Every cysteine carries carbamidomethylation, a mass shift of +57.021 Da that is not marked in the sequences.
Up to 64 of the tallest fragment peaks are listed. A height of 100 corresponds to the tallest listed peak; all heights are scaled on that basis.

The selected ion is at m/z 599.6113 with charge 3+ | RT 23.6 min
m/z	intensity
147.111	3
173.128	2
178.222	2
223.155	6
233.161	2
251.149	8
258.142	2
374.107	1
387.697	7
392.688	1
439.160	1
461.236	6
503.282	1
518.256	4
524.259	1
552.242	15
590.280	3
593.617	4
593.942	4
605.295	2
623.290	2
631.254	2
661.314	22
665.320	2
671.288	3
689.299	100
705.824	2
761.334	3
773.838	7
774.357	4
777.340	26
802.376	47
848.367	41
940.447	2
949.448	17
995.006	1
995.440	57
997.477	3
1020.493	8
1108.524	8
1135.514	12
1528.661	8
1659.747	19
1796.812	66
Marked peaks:
147.111: y1+
461.236: y4+
518.256: y5+
605.295: y6+
777.340: y8+
848.367: y9+
995.440: y10+
1108.524: y11+
623.290: y12++
773.838: y15++
1659.747: y16+
251.149: b2+
552.242: b5+
689.299: b6+
802.376: b7+
949.448: b8+
1020.493: b9+
1135.514: b10+
761.334: b15++
258.142: y2-H2O+
1528.661: y15-H2O+
671.288: b6-H2O+
392.688: b7-H2O++
223.155: a2+
593.617: parent-H2O+++
593.942: parent-NH3+++
1796.812: parent+
Interpretation: HLEGDHLFADGSGGQEK (near certain, 99%)
Elemental formula: C76H113N23O28 | Monoisotopic mass: 1795.8125 Da | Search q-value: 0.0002 | From protein: Activator protein 4 (crp, Q9V406) | Position in protein: 466-482 | Protein's organism: Drosophila melanogaster | Precursor neutral mass: 1795.812 Da | Residues whose order the peaks leave open: E3-D5, G14-Q15

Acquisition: Organism(s): Drosophila melanogaster. Recorded for this sample: strain: S2 cells; material: nuclear extract; extract: immunoprecipitation eluate. Digestion enzyme: trypsin. The mass spectrometer was Orbitrap Fusion Lumos.